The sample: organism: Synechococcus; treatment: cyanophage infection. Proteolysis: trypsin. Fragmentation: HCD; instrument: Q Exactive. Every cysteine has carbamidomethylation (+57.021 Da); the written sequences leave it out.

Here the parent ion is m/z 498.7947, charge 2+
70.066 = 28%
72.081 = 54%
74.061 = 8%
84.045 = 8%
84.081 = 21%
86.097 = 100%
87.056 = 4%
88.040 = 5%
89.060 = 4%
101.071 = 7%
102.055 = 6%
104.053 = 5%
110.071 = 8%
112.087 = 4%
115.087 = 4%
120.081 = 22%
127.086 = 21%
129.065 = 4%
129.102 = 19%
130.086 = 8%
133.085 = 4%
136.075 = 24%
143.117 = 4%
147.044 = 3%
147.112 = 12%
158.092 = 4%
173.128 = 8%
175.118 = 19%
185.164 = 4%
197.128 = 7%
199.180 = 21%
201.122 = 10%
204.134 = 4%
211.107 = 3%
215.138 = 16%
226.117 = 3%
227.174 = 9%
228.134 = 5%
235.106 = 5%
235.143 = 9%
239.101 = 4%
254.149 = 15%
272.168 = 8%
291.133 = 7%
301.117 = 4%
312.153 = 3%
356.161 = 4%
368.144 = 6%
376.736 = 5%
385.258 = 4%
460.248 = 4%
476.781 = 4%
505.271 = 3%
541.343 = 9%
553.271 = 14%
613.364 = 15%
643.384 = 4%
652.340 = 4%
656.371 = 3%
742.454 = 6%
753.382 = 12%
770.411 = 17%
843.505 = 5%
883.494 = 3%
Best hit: ILNDGVIPR
Probability: 0.99
PTMs: none
Molecular formula: C44H77N13O13
Calculated mass: 995.5764 Da
Precursor error: -1.5 ppm
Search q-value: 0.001
Neutral mass: 995.575 Da
Order taken from the database: G5-V6
Annotation:
immonium P 70.07
immonium V 72.08
immonium L/I 86.10
immonium N 87.06
immonium D 88.04
immonium R-NH3 112.09
y1-NH3 158.09
y1 175.12
a2 199.18
b2 227.17
internal LN 228.13
y2 272.17
y3 385.26
y5 541.34
y6 656.37
y7-NH3 753.38
y7 770.41
y8 883.49